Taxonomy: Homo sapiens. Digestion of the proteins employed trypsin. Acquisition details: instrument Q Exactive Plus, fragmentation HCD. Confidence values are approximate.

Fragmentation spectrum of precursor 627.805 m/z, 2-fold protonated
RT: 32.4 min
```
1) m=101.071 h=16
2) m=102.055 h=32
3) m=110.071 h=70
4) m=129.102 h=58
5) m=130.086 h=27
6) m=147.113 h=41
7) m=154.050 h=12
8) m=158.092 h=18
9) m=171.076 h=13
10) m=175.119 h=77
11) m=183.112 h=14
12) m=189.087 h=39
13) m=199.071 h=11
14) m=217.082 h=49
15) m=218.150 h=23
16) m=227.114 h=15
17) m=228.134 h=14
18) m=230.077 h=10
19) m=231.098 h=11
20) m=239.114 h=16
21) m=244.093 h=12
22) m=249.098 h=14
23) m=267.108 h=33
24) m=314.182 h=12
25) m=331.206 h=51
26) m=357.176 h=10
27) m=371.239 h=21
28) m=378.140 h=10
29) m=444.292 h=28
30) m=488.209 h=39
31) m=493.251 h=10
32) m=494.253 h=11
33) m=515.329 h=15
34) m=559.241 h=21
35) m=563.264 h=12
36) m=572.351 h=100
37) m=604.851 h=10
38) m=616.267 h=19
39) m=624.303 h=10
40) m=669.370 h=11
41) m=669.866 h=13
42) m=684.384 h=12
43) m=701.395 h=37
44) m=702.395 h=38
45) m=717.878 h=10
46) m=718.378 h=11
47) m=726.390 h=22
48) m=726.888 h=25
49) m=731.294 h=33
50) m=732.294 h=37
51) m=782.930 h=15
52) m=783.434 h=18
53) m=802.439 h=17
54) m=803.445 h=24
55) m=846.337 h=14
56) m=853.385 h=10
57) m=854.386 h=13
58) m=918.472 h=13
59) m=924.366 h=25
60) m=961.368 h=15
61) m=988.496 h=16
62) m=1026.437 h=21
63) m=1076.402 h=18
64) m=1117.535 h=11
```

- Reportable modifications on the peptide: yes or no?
  No.

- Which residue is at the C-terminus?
  It is lysine (K).

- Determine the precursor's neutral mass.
  1253.595 Da. Working: subtract the proton mass 1.00728 from the m/z, then multiply by 2.

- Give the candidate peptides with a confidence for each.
  1. HEEGLNEDLAK (99%)

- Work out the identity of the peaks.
  y1 +K 147.11, y2 +A 218.15, y9 988.50, y10 +E 1117.54, b2 +HE 267.11, b8 924.37, y1-18 129.10, y1-17 130.09, b2-18 249.10, b3-18 378.14, a2 239.11, int(LNE) 357.18, Imm-E 102.06, Imm-H 110.07
Likely interfering peptide: SREDAGDNDDTEGAIGVR, 3+, precursor 626.28. Ions: y1 175.12, y3 331.21, y4 444.29, b4 488.21, y5 515.33, y6 572.35, b6 616.27, y7 701.40, b7 731.29, y8 802.44